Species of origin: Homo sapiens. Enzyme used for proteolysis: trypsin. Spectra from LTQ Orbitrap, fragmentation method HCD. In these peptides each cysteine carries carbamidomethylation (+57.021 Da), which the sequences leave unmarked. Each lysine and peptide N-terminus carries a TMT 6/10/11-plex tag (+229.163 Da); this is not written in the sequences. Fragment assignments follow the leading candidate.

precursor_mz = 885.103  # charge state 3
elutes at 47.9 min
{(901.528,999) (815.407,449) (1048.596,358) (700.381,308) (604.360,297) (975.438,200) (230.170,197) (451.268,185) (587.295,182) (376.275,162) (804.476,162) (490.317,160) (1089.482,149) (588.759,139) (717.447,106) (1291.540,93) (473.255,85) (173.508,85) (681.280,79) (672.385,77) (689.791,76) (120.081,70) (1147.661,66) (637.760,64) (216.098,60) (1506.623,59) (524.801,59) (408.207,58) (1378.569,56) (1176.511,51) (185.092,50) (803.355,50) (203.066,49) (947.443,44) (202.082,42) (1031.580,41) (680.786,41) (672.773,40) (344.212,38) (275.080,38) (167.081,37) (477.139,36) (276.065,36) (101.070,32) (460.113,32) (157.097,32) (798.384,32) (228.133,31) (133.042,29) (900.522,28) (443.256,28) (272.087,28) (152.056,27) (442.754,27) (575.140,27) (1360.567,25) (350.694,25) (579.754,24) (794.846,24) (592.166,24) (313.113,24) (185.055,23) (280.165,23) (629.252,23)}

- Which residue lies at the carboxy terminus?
  That is lysine (K).

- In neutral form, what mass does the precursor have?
  Evaluating 3 × (m/z − 1.00728) gives 2652.287 Da.

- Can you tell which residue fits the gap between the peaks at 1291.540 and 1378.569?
  A gap of 87.029 fits serine (S), residue mass 87.032.

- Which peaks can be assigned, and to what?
  376.275 y1 | 490.317 y2 | 604.360 y3 | 717.447 y4 | 804.476 y5 | 901.528 y6 | 451.268 y6 2+ | 1048.596 y7 | 524.801 y7 2+ | 1147.661 y8 | 344.212 b1 | 473.255 b2 | 587.295 b3 | 700.381 b4 | 815.407 b5 | 975.438 b6 | 1089.482 b7 | 1176.511 b8 | 1291.540 b9 | 1378.569 b10 | 1506.623 b11 | 442.754 y6-NH3 2+ | 798.384 b5-NH3 | 1360.567 b10-H2O | 672.385 a4 | 947.443 a6 | 157.097 internal PS-CO | 167.081 internal PS-H2O | 185.055 internal SD-H2O | 185.092 internal PS | 202.082 internal NS | 203.066 internal SD | 216.098 internal SQ | 228.133 internal NL | 275.080 internal CN | 276.065 internal DC | 477.139 internal DCNS | 101.070 Imm-Q | 120.081 Imm-F | 133.042 Imm-C(cam) | 230.170 tag ion | 443.256 y6-NH3 2+ iso1

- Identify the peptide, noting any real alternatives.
  NENLDCNSDSQVFPSLNNK
Chance of being right: 99%
Next best: none

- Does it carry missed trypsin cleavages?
  No, none.

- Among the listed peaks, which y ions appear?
  y1, y2, y3, y4, y5, y6, y7 and y8.

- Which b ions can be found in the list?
  b1, b2, b3, b4, b5, b6, b7, b8, b9, b10 and b11.